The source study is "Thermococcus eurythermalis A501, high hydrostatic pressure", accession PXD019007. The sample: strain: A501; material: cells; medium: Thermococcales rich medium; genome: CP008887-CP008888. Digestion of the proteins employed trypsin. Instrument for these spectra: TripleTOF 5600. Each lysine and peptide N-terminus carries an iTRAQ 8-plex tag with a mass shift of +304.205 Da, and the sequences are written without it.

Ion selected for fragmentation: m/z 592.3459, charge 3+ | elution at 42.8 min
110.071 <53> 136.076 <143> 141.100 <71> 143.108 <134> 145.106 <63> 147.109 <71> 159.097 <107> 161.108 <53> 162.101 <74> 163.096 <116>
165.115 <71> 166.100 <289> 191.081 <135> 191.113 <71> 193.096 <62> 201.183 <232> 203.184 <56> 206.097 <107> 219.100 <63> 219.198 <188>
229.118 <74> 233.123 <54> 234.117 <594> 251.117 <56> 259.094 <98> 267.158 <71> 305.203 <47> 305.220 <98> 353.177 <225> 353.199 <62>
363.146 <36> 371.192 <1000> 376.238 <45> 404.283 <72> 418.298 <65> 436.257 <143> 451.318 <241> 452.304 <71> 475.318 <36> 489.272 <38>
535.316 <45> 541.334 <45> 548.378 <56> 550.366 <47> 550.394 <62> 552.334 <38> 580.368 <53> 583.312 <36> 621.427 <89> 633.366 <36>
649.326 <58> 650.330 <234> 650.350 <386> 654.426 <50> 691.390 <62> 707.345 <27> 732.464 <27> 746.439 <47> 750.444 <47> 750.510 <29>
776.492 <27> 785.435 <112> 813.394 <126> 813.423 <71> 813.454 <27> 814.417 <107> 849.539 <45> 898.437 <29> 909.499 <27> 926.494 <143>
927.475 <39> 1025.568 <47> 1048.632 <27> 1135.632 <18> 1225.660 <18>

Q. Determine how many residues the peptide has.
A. Residue count: 10.

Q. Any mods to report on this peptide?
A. No modification to report.

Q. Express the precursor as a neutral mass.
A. It is 1774.016 Da, since (m/z − 1.00728) × 3 gives that value.

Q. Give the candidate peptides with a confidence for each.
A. MVDYIVEAVK (prob. 99%)

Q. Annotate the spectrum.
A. [(451.318, "y(1)"), (550.394, "y(2)"), (621.427, "y(3)"), (849.539, "y(5)"), (436.257, "b(1)"), (535.316, "b(2)"), (650.350, "b(3)"), (813.423, "b(4)"), (926.494, "b(5)"), (1025.568, "b(6)"), (1225.660, "b(8)"), (732.464, "y(4)-H2O"), (136.076, "imm. Y")]

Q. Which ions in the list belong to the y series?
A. y1, y2, y3 and y5.

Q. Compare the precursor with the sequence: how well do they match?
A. Expected m/z 592.3459; deviation -0.1 ppm.

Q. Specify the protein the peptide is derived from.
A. DNA 5'-3' helicase (TEU_11070, A0A097QWG9), residues 441 to 450.

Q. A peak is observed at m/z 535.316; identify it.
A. That's b(2) at m/z 535.316, in other words the first 2 residues (MV), charge 1+.